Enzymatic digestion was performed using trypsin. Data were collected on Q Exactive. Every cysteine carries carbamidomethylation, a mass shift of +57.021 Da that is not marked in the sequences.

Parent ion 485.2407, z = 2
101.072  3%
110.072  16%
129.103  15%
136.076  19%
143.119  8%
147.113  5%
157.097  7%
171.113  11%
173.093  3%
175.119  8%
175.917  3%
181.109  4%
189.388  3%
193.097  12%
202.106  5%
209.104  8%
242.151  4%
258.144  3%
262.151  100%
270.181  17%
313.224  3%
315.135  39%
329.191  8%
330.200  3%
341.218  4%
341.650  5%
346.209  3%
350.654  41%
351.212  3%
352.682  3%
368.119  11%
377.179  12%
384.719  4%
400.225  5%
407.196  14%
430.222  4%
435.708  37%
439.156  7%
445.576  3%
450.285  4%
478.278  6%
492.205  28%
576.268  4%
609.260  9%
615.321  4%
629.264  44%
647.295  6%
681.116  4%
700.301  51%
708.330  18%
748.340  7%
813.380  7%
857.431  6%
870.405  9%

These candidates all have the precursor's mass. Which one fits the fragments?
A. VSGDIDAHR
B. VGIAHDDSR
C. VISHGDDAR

Candidate B, VGIAHDDSR. Ion matches (b and y): 3 for A, 17 for B and 3 for C.

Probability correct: 99%
Peak annotations: y1 = 175.12; y2 = 262.15; y3 = 377.18; y4 = 492.21; y5 = 629.26; y5^2 = 315.14; y6 = 700.30; y6^2 = 350.65; y7 = 813.38; y7^2 = 407.20; y8 = 870.41; y8^2 = 435.71; b2 = 157.10; b3 = 270.18; b4 = 341.22; b5 = 478.28; b7 = 708.33; y6-H2O^2 = 341.65; a2 = 129.10; a4 = 313.22; a5 = 450.29; internal GI-CO = 143.12; internal GI = 171.11; internal AH-CO = 181.11; internal AH = 209.10; internal GIA = 242.15; internal HDD = 368.12; internal AHDD = 439.16; imm. H = 110.07